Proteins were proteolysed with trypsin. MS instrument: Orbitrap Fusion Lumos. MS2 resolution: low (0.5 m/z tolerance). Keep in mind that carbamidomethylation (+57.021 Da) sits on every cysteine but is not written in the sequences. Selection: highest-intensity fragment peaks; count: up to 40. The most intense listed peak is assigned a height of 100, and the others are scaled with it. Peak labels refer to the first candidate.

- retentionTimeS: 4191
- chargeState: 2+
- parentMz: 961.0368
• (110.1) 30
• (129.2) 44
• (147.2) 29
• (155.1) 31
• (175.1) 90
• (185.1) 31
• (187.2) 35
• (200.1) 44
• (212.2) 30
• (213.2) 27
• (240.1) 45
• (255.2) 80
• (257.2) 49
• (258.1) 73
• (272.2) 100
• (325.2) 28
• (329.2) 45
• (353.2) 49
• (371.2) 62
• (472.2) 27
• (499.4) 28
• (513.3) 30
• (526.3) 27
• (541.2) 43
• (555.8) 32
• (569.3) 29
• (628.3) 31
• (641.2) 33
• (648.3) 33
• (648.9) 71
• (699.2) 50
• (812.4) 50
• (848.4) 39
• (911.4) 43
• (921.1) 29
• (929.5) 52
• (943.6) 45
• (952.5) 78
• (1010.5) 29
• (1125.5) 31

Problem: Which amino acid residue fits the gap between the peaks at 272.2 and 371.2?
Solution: The spacing of 99.0 matches valine (V), whose residue mass is 99.1.

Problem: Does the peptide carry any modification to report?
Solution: No reportable modification.

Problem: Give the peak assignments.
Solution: 175.1 y_1+ | 200.1 b_2+ | 240.1 b_3-NH3+ | 257.2 b_3+ | 272.2 y_2+ | 353.2 y_3-H2O+ or b_4-NH3+ | 371.2 y_3+ | 499.4 b_9++ | 513.3 y_5+ | 526.3 b_5+ | 555.8 b_10++ | 641.2 b_6+

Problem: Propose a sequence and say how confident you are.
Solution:
1) AQGIRDEQVLNALAAVPR: confident, 99%